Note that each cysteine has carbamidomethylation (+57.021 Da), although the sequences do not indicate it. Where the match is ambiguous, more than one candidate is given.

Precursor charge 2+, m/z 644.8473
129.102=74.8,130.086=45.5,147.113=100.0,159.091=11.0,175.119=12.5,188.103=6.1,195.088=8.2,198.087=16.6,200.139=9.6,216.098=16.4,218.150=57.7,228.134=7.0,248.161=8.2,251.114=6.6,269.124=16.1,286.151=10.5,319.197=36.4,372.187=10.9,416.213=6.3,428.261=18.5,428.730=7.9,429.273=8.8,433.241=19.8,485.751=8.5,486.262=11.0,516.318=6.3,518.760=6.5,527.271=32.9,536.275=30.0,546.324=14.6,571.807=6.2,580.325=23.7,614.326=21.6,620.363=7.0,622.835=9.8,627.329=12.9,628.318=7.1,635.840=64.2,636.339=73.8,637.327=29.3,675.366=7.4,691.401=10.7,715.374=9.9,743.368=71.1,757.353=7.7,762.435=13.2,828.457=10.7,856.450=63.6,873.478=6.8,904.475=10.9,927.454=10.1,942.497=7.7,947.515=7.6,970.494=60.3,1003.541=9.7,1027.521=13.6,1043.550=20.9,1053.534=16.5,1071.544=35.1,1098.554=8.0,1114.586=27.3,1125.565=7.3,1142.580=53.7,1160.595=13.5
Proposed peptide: ERVTQELNTAK [confident, 99%]
Mods: none
Formula: C53H93N17O20
Error: +1.4 ppm
Intensity explained: 82%
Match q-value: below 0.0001
Organism: Dicentrarchus labrax
Measured neutral mass: 1287.680 Da
Order not fixed by the main ion series: none
Peak annotations: 129.102 [y1-H2O], 130.086 [y1-NH3], 147.113 [y1], 188.103 [internal NT-CO], 198.087 [internal NT-H2O], 200.139 [y2-H2O], 216.098 [internal NT], 218.150 [y2], 228.134 [internal LN], 269.124 [b2-NH3], 286.151 [b2], 319.197 [y3], 372.187 [b6²⁺], 416.213 [y4-NH3], 428.730 [b7²⁺], 433.241 [y4], 485.751 [b8²⁺], 486.262 [b4], 527.271 [b9-H2O²⁺], 536.275 [b9²⁺], 546.324 [y5], 571.807 [y10-NH3²⁺], 580.325 [y10²⁺], 614.326 [b5], 635.840 [precursor-H2O²⁺], 636.339 [precursor-NH3²⁺], 675.366 [y6], 715.374 [a6], 743.368 [b6], 828.457 [a7], 856.450 [b7], 904.475 [y8], 942.497 [a8], 970.494 [b8], 1003.541 [y9], 1043.550 [a9], 1053.534 [b9-H2O], 1071.544 [b9], 1114.586 [a10], 1142.580 [b10]

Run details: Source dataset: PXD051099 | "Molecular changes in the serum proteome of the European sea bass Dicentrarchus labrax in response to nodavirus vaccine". This sample is of Dicentrarchus labrax origin. The sample: material: blood serum. Enzyme used for proteolysis: trypsin. Spectra from Orbitrap Exploris 480.